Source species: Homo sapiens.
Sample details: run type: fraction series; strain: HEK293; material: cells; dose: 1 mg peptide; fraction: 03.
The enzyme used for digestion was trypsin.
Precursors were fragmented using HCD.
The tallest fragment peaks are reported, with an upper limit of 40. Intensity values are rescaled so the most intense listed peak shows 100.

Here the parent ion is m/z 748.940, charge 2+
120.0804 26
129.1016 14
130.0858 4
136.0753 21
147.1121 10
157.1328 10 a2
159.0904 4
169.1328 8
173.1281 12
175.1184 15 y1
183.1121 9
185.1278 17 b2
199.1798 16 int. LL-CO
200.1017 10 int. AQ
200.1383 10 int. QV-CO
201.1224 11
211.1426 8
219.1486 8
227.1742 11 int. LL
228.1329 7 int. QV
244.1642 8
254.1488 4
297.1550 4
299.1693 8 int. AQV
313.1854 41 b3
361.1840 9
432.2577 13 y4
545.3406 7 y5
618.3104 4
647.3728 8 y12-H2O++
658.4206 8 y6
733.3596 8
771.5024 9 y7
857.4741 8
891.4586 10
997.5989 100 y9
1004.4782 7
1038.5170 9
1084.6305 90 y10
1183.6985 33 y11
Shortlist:
- LAQVSPELLLASVR at M+1: 90%
PTMs: none
Formula: C67H118N18O20
Explained intensity: 67%
Source protein: Exportin-T (XPOT, O43592)
Residues: 415-428
Residues the ladder does not order: L1-A2, P6-E7, A11-V13